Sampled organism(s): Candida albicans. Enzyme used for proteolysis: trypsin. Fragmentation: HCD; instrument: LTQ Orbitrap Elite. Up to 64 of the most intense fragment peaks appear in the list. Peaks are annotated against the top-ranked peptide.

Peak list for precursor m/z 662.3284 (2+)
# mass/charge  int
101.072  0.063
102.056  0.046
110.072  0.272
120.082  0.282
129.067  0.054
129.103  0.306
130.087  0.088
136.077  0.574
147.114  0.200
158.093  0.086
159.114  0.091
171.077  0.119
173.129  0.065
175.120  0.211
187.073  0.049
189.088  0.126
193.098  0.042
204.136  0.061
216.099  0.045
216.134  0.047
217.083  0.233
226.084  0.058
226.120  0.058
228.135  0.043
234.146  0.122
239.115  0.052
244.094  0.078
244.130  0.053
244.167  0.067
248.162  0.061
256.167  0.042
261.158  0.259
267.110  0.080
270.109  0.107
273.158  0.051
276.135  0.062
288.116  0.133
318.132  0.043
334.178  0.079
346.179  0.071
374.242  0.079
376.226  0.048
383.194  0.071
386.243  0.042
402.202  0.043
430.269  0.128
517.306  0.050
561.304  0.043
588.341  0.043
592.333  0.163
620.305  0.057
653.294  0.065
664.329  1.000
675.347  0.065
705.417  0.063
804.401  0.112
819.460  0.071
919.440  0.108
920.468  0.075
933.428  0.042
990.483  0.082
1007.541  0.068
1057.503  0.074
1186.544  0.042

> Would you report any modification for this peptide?
No modifications to list.

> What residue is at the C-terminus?
That is lysine (K).

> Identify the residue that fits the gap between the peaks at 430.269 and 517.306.
Gap: 87.037 | Match: serine (S) | Residue mass: 87.032

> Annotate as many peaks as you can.
147.11 -> y1, 234.15 -> y2, 430.27 -> y4, 517.31 -> y5, 588.34 -> y6, 804.40 -> y8, 919.44 -> y9, 990.48 -> y10, 334.18 -> b3, 129.10 -> y1-18, 130.09 -> y1-17, 216.13 -> y2-18, 102.06 -> E immonium, 136.08 -> Y immonium

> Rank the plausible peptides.
LGYADSEASPVSK
Match confidence: almost certain, 99%

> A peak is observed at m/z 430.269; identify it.
m/z 430.269 is due to y4, that is, the last 4 residues (PVSK), charge 1+.

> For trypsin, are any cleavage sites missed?
Zero.

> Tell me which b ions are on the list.
b3.